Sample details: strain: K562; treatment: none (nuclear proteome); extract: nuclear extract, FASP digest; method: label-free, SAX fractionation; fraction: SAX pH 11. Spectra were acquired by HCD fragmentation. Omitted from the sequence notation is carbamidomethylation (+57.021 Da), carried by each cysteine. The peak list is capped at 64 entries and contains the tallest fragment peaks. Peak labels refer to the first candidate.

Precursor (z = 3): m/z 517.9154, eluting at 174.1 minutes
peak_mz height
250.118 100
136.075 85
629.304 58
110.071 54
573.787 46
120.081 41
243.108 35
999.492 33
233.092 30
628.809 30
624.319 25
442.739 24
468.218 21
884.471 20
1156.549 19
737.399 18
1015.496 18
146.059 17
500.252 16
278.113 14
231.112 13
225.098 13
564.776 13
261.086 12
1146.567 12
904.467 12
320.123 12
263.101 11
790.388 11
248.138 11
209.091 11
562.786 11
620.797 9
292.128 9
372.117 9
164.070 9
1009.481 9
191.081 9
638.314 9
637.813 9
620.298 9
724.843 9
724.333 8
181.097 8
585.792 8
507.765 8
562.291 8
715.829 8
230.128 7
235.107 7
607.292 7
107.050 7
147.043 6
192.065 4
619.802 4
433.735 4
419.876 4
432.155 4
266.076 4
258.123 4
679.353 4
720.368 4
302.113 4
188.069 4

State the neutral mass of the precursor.
By the relation M = (m/z − 1.00728) × 3, M is 1550.724 Da.

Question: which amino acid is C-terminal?
S, that is, serine.

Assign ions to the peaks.
243.108 y2 +HS; 468.218 y4 +PQ; 624.319 y5 +R; 737.399 y6 +L; 884.471 y7 +F; 442.739 y7++; 999.492 y8 +D; 500.252 y8++; 1146.567 y9 +F; 573.787 y9++; 637.813 y10++ +Q; 278.113 b2 +NY; 225.098 y2-H2O; 607.292 y5-NH3; 433.735 y7-H2O++; 564.776 y9-H2O++; 628.809 y10-H2O++; 629.304 y10-NH3++; 261.086 b2-NH3; 250.118 a2; 235.107 internal-FD-CO; 263.101 internal-FD; 292.128 internal-YQ; 110.071 imm H; 120.081 imm F; 136.075 imm Y; 638.314 y10++ M+1

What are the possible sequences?
NYQFDFLRPQHS
Conf.: near certain, 99%

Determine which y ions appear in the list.
y2, y4, y5, y6, y7, y8, y9 and y10.

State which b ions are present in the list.
b2.

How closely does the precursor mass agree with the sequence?
m/z calculated: 517.9162. Resulting error: -1.5 ppm.

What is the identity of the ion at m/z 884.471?
The ion observed at m/z 884.471 is y7. It represents the last 7 residues (FLRPQHS), charge 1+.